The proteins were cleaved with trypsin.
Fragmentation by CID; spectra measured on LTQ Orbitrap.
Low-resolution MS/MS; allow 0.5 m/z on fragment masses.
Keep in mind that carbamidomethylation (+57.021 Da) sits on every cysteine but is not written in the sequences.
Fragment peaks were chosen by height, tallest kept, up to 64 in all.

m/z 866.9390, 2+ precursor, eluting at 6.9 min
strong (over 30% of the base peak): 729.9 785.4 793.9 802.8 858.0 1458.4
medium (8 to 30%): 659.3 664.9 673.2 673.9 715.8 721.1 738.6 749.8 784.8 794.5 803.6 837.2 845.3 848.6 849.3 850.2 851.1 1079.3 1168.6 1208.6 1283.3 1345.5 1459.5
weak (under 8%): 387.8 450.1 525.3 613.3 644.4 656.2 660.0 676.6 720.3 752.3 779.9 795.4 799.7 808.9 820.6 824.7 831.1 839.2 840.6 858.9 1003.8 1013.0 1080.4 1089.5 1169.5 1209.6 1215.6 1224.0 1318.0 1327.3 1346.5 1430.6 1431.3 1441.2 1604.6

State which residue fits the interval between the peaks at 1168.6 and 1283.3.
With a residue mass of 115.0, aspartate (D) matches the gap of 114.7.

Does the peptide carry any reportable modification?
No modifications to list.

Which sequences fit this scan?
YASKDRETQEHLQK
Conf.: secure, 99%

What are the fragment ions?
450.1 b4, 525.3 y4, 673.2 b11 2+, 721.1 b6, 729.9 b12 2+, 749.8 y12 2+, 785.4 y13 2+, 793.9 b13 2+, 858.0 parent-H2O 2+, 1079.3 b9, 1080.4 b9 M+1, 1168.6 y9, 1169.5 y9 M+1, 1208.6 b10, 1209.6 b10 M+1, 1283.3 y10, 1327.3 b11-H2O, 1345.5 b11, 1346.5 b11 M+1, 1430.6 a12, 1458.4 b12, 1459.5 b12 M+1

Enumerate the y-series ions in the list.
y4, y9, y10, y12 and y13.

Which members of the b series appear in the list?
b4, b6, b9, b10, b11, b12 and b13.

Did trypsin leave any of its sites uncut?
2, namely after K4 and R6.